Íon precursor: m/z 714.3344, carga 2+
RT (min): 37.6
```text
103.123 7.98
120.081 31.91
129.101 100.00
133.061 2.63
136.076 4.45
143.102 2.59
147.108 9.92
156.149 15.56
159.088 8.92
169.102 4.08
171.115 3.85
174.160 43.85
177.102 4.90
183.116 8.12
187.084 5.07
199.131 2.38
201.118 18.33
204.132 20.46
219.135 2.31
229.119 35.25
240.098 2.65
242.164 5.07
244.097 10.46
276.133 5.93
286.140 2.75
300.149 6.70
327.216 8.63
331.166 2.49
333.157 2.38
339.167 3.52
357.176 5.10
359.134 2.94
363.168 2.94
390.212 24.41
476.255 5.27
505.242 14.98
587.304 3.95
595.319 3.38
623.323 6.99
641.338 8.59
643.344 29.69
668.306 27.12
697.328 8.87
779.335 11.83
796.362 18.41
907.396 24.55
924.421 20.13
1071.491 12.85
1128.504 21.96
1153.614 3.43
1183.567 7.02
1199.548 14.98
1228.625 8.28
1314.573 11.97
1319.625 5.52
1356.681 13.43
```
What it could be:
* LDAGFQQYDWGK [0.99]
Molecular formula: C66H90N16O20
Intensity explained: 59%
Backbone bonds with an ion: 10 of 11
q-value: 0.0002
What each peak is: 204.13 [y2] | 390.21 [y3] | 505.24 [y4] | 668.31 [y5] | 796.36 [y6] | 924.42 [y7] | 1071.49 [y8] | 1128.50 [y9] | 1199.55 [y10] | 1314.57 [y11] | 229.12 [b2] | 357.18 [b4] | 129.10 [y1-H2O] | 779.34 [y6-NH3] | 907.40 [y7-NH3] | 339.17 [b4-H2O] | 276.13 [internal-FQ] | 333.16 [internal-GFQ] | 359.13 [internal-DWG] | 120.08 [immonium F] | 136.08 [immonium Y]

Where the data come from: Proteins were digested with trypsin.